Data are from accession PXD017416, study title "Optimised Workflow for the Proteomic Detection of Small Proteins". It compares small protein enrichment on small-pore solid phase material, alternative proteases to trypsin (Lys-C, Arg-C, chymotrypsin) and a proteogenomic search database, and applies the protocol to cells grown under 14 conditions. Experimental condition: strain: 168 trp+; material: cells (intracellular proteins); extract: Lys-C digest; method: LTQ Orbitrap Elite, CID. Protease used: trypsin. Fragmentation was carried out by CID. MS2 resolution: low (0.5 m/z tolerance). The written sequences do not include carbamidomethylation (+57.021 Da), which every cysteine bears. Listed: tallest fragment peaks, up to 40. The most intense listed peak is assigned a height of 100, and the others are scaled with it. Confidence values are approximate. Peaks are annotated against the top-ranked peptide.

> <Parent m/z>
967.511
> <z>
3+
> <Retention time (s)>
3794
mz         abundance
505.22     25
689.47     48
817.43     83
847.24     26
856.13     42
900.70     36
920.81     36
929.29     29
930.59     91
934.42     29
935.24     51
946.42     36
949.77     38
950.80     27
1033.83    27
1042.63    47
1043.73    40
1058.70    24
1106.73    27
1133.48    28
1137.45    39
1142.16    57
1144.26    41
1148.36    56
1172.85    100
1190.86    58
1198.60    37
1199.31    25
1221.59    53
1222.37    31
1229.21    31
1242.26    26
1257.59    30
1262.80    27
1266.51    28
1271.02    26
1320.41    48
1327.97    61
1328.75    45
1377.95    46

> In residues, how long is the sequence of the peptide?
27 residues in total.

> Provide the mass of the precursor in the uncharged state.
Subtract 1.00728 from the m/z and multiply the result by 3: 2899.511 Da.

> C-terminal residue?
Lysine, i.e. K.

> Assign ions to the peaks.
| m/z | ion |
|---|---|
| 1172.85 | y22++ |
| 930.59 | y9 |
| 817.43 | y8 |
| 1190.86 | y11 |
| 1142.16 | b21++ |
| 1320.41 | b25++ |
| 689.47 | y7 |
| 1042.63 | b19++ |
| 1377.95 | b26++ |
| 856.13 | b16++ |
| 1144.26 | y21++ |
| 1043.73 | y10 |
| 1198.60 | b22++ |
| 1229.21 | y23++ |
| 1133.48 | b21-H2O++ or b21-NH3++ |
| 1106.73 | b20++ |
| 1033.83 | b19-H2O++ |
| 847.24 | b16-H2O++ |
| 1242.26 | b23++ |
| 1271.02 | b24++ |
| 505.22 | y5 |

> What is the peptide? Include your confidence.
SLDQIGPITRTVEDNAFLLQAISGVDK, 99%

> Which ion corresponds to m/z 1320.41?
The peak at m/z 1320.41 is the ion b25++, which here means the first 25 residues (SLDQIGPITRTVEDNAFLLQAISGV), charge 2+.

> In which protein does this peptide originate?
Glutamyl-tRNA(Gln) amidotransferase subunit A (gatA, O06491), residues 209 to 235.

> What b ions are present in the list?
b16, b19, b20, b21, b22, b23, b24, b25 and b26.

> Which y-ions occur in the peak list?
y5, y7, y8, y9, y10, y11, y21, y22 and y23.